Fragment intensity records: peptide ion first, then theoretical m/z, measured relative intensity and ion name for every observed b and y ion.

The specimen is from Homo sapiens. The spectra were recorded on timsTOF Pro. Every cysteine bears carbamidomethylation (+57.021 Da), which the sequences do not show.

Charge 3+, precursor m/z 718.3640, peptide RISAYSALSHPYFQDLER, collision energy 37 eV
417.25 66 y3
428.26 53 b4
532.27 22 y4
534.26 74 y8^2
543.79 100 b10^2
602.79 66 y9^2
660.33 80 y5
747.38 45 b13^2
749.39 50 b7
807.40 35 y6
862.48 68 b8
868.92 45 b15^2
925.47 99 b16^2
949.51 87 b9
970.46 71 y7
998.99 99 y17^2
1067.52 66 y8
1086.57 46 b10
1404.69 54 y11

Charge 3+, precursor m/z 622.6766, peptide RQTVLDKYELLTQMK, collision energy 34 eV
278.15 100 y2
421.25 40 b7^2
485.28 51 b4
502.78 73 b8^2
507.26 95 y4
567.30 87 b9^2
577.32 89 y9^2
598.37 46 b5
620.34 29 y5
680.39 43 b11^2
713.39 65 b6
733.43 80 y6
791.43 8 y13^2
841.49 49 b7
862.47 72 y7
1025.53 53 y8
1246.68 39 b10
1460.81 8 b12

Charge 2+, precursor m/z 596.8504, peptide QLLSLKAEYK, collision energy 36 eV
310.18 79 y2
355.23 65 b3
439.22 100 y3
510.26 75 y4
638.35 55 y5
751.43 87 y6
838.47 66 y7
951.55 52 y8
1064.64 62 y9

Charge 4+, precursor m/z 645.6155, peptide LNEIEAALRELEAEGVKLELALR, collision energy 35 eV
228.13 37 b2
357.18 56 b3
421.78 100 y7^2
472.32 10 y4
499.82 91 y9^2
564.34 92 y10^2
601.37 86 y5
626.85 96 b11^2
714.45 62 y6
785.45 86 y14^2
842.55 76 y7
854.46 46 b8
998.64 23 y9
1010.56 62 b9
1055.60 87 y19^2
1112.14 51 y20^2
1127.68 59 y10
1139.61 41 b10
1198.72 68 y11

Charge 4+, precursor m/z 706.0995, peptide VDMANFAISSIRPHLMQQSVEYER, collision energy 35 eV
346.14 20 b3
695.34 54 y5
758.86 50 y12^2
782.37 20 y6
980.49 100 y16^2
1037.03 36 y17^2
1038.49 17 y8
1072.55 29 y18^2

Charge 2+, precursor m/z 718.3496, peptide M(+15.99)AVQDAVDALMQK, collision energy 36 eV
318.15 79 b3
406.21 78 y3
519.30 11 y4
590.33 32 y5
632.27 10 b6
705.36 50 y6
804.43 85 y7
846.37 50 b8
875.47 49 y8
917.40 66 b9
990.49 45 y9
1030.49 20 b10
1118.55 100 y10
1217.62 57 y11

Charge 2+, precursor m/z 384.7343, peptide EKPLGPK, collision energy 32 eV
244.17 72 y2
258.14 100 b2
301.19 59 y3
468.28 18 b4
525.30 68 b5

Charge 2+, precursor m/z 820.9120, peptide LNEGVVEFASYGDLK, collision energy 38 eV
228.13 31 b2
357.18 44 b3
375.22 49 y3
414.20 41 b4
432.25 17 y4
513.27 84 b5
595.31 67 y5
612.34 51 b6
682.34 55 y6
753.38 100 y7
888.45 40 b8
900.45 47 y8
959.48 14 b9
1029.49 41 y9
1128.56 23 y10
1227.63 10 y11
1284.65 19 y12
1413.69 5 y13

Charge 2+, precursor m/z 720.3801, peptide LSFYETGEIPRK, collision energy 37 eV
400.27 76 y3
699.41 84 y6
800.46 95 y7
929.51 100 y8
1092.57 53 y9

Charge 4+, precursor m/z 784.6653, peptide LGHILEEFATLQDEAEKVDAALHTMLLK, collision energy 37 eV
308.17 38 b3
373.28 60 y3
396.72 84 b7^2
421.26 61 b4
470.25 69 b8^2
505.77 77 b9^2
534.34 61 b5
556.29 100 b10^2
556.81 78 y10^2
605.37 27 y5
663.38 60 b6
734.38 61 b13^2
734.91 96 y13^2
742.43 48 y6
792.43 46 b7
798.90 63 b14^2
834.95 50 y15^2
855.51 29 y7
892.47 52 y16^2
926.55 23 y8
939.49 39 b8
956.50 61 y17^2
1010.53 59 b9
1012.52 58 b18^2
1013.04 63 y18^2
1063.56 52 y19^2
1099.08 47 y20^2
1111.58 37 b10
1112.61 42 y10
1172.61 48 y21^2
1301.66 6 y23^2

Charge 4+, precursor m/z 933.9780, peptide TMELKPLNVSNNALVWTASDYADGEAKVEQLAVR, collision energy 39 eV
229.66 5 y4^2
458.31 40 y4
475.22 45 b4
586.37 31 y5
603.32 45 b5
657.85 73 y12^2
671.35 38 b12^2
693.37 65 y13^2
706.86 56 b13^2
763.41 50 b14^2
774.90 48 y14^2
813.45 68 b7
832.42 25 y15^2
875.93 59 y16^2
911.45 62 y17^2
927.50 52 b8
942.57 38 y8
961.98 100 y18^2
1055.02 88 y19^2
1093.05 36 b20^2
1104.55 39 y20^2
1113.60 50 b10
1161.09 34 y21^2
1199.67 18 y11
1227.64 34 b11
1314.70 55 y12
1341.68 55 b12
1360.65 5 b25^2
1548.80 8 y14

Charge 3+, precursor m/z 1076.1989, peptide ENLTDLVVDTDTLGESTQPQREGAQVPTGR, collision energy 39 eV
244.09 94 b2
657.37 87 y6
686.34 38 b6
785.40 99 b7
1064.02 55 y20^2
1221.59 88 b22^2
1221.60 100 y23^2